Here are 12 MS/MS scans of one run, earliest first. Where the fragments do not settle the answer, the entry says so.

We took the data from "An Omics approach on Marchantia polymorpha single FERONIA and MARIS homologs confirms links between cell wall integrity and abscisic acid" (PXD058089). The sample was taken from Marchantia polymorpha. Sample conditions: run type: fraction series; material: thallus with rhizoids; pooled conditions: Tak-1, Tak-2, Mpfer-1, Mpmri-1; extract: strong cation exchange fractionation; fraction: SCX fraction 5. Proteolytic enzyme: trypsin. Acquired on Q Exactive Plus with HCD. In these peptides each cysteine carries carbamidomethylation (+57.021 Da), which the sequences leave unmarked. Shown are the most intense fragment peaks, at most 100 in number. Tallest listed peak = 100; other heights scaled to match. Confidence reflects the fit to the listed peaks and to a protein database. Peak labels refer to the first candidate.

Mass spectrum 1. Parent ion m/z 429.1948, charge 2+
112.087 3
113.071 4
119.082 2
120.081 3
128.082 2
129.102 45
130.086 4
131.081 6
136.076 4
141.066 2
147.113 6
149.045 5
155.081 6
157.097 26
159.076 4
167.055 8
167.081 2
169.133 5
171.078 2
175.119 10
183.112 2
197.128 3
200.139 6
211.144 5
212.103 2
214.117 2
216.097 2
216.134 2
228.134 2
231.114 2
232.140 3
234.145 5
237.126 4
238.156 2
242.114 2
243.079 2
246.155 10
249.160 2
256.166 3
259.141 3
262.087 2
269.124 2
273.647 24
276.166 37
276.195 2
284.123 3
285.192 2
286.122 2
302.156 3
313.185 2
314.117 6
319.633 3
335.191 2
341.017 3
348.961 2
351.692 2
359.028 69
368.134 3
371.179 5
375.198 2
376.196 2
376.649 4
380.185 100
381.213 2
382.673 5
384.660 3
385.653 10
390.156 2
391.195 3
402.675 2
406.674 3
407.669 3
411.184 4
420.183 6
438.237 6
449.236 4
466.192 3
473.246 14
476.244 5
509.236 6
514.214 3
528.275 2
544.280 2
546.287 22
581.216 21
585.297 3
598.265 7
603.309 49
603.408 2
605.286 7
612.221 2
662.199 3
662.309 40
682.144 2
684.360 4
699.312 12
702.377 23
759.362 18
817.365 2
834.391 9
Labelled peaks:
147.11 y1 +K
234.15 y2 +S
381.21 y3 +F
438.24 y4 +G
598.27 y5 +C
699.31 y6 +T
159.08 b2 +GT
129.10 y1-H2O
130.09 y1-NH3
216.13 y2-H2O
141.07 b2-H2O
242.11 b3-H2O
131.08 a2
120.08 imm(F)
Proposed peptide: GTTCGFSK
ID confidence: 0.90
Elemental formula: C35H56N10O13S
Error: +0.2 ppm
Intensity explained: 13%
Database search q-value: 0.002
Residues the ladder does not order: G1-T2
Looks chimeric with: VPGETEAR, 2+, precursor 429.72. Ions: y1 175.12, b2 197.13, y2 246.16, y3 375.20, y4 476.24, y5 605.29, y6 662.31, y7 759.36

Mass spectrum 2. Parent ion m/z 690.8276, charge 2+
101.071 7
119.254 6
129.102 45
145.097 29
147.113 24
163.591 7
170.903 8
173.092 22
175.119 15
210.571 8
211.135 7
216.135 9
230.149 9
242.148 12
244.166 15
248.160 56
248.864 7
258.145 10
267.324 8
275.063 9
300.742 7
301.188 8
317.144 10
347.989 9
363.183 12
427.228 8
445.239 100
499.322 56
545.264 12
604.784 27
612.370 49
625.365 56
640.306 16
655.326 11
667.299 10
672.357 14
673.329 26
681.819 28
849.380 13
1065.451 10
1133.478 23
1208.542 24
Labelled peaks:
147.11 y1 +K
248.16 y2 +T
363.18 y3 +D
849.38 y7
1208.54 y11
604.78 y11^2
640.31 y12^2 +A
173.09 b2 +TA
317.14 b4 +GS
1133.48 b11
129.10 y1-H2O
230.15 y2-H2O
145.10 a2
681.82 prec-H2O^2
Proposed peptide: TAGSSKDEIEDTK
ID confidence: 0.95
Elemental formula: C55H93N15O26
Error: -0.7 ppm
Intensity explained: 40%
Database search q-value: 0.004
Protein's organism: Marchantia polymorpha
Residues the ladder does not order: G3-S4, S5-K6, D7-E10

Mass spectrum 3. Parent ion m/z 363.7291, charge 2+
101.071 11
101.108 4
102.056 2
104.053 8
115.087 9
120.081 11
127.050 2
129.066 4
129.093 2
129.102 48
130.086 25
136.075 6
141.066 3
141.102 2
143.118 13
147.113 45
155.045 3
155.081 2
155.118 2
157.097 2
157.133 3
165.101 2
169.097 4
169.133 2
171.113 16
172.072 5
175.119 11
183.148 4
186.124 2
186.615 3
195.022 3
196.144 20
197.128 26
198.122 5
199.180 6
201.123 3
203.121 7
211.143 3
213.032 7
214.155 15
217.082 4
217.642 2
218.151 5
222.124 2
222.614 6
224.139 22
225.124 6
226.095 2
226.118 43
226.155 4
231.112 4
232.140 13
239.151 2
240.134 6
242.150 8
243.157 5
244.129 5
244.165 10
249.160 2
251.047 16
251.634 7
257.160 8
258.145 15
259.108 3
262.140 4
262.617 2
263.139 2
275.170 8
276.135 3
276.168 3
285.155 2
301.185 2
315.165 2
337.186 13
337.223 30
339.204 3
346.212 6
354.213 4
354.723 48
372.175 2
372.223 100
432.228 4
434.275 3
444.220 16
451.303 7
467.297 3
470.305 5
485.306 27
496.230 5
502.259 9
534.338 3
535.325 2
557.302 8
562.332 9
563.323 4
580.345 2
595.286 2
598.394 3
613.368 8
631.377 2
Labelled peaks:
147.11 y1 +K
275.17 y3 +AG
485.31 y5 +PL
243.16 y5^2
598.39 y6 +L
129.07 b2 +GA
242.15 b3 +L
339.20 b4 +P
580.35 b7 +LAG
129.10 y1-H2O
130.09 y1-NH3
186.12 y2-H2O
257.16 y3-H2O
258.15 y3-NH3
224.14 b3-H2O
434.28 b5-H2O
562.33 b7-H2O
101.07 a2
214.16 a3
354.72 prec-H2O^2
101.11 imm(K)
Proposed peptide: GALPLAGK
ID confidence: 0.30

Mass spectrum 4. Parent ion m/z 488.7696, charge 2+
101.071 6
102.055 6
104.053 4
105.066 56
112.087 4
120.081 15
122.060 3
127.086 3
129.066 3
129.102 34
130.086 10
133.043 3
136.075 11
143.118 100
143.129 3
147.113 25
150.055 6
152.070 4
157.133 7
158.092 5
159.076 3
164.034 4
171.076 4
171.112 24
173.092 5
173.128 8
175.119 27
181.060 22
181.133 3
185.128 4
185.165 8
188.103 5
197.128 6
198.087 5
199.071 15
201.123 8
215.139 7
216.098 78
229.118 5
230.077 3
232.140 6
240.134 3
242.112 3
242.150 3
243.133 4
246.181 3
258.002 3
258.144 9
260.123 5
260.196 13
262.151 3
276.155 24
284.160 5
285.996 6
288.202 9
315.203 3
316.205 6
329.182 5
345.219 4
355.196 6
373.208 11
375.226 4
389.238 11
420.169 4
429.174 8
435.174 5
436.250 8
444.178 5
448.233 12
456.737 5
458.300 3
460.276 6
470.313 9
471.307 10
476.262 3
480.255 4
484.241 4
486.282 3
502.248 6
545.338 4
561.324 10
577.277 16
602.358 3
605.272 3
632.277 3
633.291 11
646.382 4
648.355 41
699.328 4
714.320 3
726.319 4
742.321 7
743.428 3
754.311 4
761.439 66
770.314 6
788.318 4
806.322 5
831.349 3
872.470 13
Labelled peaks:
147.11 y1 +K
276.16 y2 +E
389.24 y3 +L
460.28 y4 +A
561.32 y5 +T
648.36 y6 +S
761.44 y7 +L
216.10 b2 +SQ
329.18 b3 +L
129.10 y1-H2O
130.09 y1-NH3
258.14 y2-H2O
743.43 y7-H2O
872.47 y8-NH3
436.25 y8-H2O^2
198.09 b2-H2O
199.07 b2-NH3
188.10 a2
480.26 prec-NH3^2
242.11 STA-H2O internal
260.12 STA internal
373.21 LSTA internal
101.07 imm(Q)
102.06 imm(E)
Proposed peptide: SQLSTALEK
ID confidence: 0.99
Elemental formula: C41H73N11O16
Error: +1.0 ppm
Intensity explained: 40%
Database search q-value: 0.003
Residues the ladder does not order: S1-Q2

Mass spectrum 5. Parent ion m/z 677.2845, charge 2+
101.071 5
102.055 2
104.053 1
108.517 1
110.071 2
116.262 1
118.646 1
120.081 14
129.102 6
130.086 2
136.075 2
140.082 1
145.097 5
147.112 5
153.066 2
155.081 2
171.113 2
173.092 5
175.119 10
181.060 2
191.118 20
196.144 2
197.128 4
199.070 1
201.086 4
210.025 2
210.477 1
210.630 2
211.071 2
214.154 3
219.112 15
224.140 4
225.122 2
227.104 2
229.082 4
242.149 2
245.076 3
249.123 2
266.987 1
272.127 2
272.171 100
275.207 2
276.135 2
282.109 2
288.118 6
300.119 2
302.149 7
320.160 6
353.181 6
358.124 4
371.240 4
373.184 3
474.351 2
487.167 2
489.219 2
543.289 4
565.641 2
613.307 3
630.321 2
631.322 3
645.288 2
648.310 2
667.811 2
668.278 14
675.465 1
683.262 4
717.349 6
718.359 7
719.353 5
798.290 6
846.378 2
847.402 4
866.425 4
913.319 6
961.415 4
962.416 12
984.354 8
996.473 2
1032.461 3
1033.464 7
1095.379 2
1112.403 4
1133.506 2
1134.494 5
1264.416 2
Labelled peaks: no ion series assigned
Proposed peptide: no reliable match
Seems to contain ions of: AFTADESSGVDPR, 2+, precursor 676.31. Ions: y1 175.12, b2 219.11, y2 272.17, b3 320.16, y5 543.29, y6 630.32, y7 717.35, y10 1032.46, y11 1133.51

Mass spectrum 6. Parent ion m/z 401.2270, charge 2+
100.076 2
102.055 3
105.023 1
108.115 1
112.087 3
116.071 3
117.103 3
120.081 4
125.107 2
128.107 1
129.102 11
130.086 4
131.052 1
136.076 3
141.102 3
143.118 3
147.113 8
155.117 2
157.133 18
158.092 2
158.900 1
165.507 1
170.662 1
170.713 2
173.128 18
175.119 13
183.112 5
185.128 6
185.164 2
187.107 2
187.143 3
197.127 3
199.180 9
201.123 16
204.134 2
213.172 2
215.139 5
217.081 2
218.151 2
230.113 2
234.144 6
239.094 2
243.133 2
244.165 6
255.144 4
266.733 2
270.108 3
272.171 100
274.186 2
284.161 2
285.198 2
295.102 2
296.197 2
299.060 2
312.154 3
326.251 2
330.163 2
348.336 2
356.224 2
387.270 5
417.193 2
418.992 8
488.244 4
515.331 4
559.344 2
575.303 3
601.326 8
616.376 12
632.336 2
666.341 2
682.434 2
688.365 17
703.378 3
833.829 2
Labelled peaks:
175.12 y1 +R
272.17 y2 +P
488.24 y4 +TD
601.33 y5 +L
688.37 y6 +S
201.12 b2 +LS
158.09 y1-NH3
255.14 y2-NH3
183.11 b2-H2O
296.20 b3-H2O
173.13 a2
187.14 LT-CO internal
197.13 LT-H2O internal
215.14 LT internal
217.08 TD internal
312.15 LTD-H2O internal
330.16 LTD internal
112.09 imm(R-NH3)
Proposed peptide: LSLTDPR
ID confidence: 0.80

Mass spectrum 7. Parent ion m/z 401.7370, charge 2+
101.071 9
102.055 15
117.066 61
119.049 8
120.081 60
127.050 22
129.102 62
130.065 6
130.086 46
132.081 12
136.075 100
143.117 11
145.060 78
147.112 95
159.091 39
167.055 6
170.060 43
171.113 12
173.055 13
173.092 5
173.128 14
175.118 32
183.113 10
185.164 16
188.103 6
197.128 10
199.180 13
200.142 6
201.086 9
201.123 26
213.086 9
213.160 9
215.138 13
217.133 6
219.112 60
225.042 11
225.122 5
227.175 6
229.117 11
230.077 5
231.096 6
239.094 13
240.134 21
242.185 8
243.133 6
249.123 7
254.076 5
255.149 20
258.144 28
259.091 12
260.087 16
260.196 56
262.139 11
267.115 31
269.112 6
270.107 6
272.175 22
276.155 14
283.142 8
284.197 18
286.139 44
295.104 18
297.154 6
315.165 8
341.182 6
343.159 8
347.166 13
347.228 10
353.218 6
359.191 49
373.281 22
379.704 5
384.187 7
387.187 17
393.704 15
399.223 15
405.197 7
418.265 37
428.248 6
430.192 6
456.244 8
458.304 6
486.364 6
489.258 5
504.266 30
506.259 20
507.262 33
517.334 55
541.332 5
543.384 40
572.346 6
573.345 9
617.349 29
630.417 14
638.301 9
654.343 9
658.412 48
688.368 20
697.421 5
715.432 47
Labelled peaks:
147.11 y1 +K
260.20 y2 +L
347.23 y3 +S
418.27 y4 +A
517.33 y5 +V
630.42 y6 +I
173.06 b2 +GD
286.14 b3 +I
456.24 b5 +VA
129.10 y1-H2O
130.09 y1-NH3
242.19 y2-H2O
201.12 y4-NH3^2
145.06 a2
258.14 a3
428.25 a5
284.20 IVA internal
399.22 DIVA internal
Proposed peptide: GDIVASLK
ID confidence: 0.90
Elemental formula: C35H63N9O12
Error: -0.2 ppm
Intensity explained: 31%
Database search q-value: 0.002
Residues the ladder does not order: G1-D2
Looks chimeric with: SGIGDILK, 2+, precursor 401.74. Ions: b4 315.17, y3 373.28, b5 430.19, y6 658.41, y7 715.43

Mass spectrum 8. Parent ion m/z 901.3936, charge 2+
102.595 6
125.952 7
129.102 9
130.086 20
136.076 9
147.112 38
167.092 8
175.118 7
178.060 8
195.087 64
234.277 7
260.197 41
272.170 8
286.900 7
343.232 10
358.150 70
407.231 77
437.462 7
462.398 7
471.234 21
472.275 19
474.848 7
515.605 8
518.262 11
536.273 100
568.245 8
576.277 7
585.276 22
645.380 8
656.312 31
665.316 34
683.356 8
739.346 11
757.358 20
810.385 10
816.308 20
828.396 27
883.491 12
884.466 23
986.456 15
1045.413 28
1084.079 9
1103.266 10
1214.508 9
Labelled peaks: no ion series assigned
Proposed peptide: not identified

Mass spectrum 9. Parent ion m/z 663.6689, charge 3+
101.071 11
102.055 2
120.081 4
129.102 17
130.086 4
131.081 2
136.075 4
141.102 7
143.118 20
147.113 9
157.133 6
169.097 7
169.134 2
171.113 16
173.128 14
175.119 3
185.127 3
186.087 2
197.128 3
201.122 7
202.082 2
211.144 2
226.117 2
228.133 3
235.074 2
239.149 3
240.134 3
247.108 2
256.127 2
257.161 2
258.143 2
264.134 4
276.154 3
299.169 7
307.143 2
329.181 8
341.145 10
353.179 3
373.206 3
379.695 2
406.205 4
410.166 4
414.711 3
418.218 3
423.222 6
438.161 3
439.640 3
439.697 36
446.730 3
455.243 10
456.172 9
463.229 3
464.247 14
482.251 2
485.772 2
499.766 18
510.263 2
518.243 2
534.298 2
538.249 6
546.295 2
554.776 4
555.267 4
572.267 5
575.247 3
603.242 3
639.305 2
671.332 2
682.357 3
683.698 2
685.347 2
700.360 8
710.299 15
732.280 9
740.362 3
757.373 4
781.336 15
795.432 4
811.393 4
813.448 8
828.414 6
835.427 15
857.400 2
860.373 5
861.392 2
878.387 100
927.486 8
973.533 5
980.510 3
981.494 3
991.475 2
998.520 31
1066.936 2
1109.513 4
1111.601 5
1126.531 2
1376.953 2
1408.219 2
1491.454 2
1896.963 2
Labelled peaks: no ion series assigned
Proposed peptide: unidentified

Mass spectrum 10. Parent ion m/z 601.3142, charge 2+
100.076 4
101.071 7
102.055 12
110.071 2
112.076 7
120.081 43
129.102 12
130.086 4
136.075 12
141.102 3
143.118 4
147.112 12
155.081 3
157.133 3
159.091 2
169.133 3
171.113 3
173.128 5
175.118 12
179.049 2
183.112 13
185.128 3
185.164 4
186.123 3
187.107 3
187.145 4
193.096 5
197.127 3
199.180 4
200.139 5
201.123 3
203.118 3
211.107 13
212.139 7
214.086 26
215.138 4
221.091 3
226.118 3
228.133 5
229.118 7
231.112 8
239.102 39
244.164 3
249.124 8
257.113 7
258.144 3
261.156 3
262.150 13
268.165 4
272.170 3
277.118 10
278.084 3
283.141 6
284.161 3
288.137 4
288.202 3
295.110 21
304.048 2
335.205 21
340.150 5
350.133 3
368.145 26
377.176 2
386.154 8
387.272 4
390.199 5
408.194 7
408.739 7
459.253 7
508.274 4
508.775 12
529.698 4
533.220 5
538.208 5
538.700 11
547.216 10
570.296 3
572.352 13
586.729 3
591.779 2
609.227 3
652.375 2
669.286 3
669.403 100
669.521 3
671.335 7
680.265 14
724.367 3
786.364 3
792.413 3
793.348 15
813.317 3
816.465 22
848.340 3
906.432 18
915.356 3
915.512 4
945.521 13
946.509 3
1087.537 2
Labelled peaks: no ion series assigned
Proposed peptide: none found

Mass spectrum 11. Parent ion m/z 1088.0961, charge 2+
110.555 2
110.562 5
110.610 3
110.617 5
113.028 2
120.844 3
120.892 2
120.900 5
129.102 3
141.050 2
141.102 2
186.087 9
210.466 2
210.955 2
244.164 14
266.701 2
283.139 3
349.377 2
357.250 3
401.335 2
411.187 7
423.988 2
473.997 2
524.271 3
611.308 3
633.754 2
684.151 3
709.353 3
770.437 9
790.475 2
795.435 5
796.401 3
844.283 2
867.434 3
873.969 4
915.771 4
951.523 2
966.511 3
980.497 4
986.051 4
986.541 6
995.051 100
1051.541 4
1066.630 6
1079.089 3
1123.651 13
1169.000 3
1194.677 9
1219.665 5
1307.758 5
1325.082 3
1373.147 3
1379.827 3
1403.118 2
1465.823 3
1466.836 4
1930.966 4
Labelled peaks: no ion series assigned
Proposed peptide: unidentified

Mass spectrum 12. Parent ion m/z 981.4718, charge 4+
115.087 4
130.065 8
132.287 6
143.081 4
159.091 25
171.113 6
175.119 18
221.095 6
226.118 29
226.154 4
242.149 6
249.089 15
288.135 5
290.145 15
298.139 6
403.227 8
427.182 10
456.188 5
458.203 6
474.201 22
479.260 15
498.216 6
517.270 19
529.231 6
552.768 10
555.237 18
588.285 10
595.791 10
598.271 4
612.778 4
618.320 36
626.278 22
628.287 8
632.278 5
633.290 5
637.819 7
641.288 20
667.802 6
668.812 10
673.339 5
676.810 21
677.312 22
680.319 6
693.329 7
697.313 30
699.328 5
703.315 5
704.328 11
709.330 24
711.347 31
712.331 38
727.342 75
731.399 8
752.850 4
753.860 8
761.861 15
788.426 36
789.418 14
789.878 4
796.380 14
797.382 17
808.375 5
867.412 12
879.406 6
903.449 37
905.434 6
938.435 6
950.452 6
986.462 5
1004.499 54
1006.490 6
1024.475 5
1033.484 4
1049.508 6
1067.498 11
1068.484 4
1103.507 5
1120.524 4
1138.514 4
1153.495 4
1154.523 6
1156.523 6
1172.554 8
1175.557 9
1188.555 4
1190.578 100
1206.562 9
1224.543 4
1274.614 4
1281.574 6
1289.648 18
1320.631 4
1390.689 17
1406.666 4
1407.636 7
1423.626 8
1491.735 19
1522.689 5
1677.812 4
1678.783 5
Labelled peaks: no ion series assigned
Proposed peptide: unidentified